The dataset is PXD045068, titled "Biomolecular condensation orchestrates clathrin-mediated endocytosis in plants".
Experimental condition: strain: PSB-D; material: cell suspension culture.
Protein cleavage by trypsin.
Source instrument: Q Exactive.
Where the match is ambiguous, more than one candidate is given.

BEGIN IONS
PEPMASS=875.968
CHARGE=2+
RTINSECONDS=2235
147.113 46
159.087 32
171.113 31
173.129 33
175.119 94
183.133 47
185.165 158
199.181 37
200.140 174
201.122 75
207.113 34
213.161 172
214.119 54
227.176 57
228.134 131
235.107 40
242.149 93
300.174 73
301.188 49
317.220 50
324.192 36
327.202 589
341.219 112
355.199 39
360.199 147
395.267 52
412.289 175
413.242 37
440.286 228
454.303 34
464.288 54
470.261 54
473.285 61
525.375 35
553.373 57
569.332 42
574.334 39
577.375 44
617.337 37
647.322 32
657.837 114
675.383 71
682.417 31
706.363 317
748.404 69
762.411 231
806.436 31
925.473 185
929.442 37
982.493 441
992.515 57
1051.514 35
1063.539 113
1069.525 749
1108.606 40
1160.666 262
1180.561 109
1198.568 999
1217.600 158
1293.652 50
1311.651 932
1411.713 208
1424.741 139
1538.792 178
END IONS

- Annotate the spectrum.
  175.12 = y1 | 360.20 = y3 | 473.29 = y4 | 574.33 = y5 | 675.38 = y6 | 762.41 = y7 | 925.47 = y8 | 982.49 = y9 | 1069.53 = y10 | 1198.57 = y11 | 1311.65 = y12 | 1424.74 = y13 | 1538.79 = y14 | 213.16 = b2 | 327.20 = b3 | 440.29 = b4 | 553.37 = b5 | 682.42 = b6 | 1051.51 = y10-H2O | 1180.56 = y11-H2O | 1293.65 = y12-H2O | 647.32 = y12-H2O 2+ | 185.17 = a2 | 412.29 = a4 | 525.38 = a5 | 171.11 = int(IG) | 199.18 = int(IL-CO) | 200.14 = int(NI-CO) | 214.12 = int(VN) | 227.18 = int(IL) | 228.13 = int(NI) | 341.22 = int(NIL) | 470.26 = int(NILE)

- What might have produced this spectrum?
  #1 LVNILESGYSTTIGQR - 0.99